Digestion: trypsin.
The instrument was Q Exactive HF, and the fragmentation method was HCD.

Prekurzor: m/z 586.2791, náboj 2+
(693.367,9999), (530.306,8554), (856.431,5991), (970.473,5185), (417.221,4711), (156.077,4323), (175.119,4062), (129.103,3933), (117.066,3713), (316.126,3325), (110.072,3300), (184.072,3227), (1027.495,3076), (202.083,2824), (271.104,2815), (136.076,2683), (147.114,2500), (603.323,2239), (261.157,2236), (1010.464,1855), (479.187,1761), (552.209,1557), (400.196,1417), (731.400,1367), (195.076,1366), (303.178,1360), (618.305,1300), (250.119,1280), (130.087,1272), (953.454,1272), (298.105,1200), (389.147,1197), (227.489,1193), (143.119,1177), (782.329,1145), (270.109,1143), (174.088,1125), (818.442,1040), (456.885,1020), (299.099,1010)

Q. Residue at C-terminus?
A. The residue is arginine (R).

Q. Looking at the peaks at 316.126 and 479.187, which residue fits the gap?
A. The step is 163.061; tyrosine (Y) has residue mass 163.063 and matches it.

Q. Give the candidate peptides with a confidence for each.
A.
- (cam)-SGNYYINQR, high, 90%

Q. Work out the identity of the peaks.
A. 117.066 is a1; 136.076 is immonium Y; 174.088 is a2; 175.119 is y1; 184.072 is b2-H2O; 202.083 is b2; 299.099 is b3-NH3; 303.178 is y2; 316.126 is b3; 400.196 is y3-NH3; 417.221 is y3; 479.187 is b4; 530.306 is y4; 693.367 is y5; 856.431 is y6; 953.454 is y7-NH3; 970.473 is y7; 1010.464 is y8-NH3; 1027.495 is y8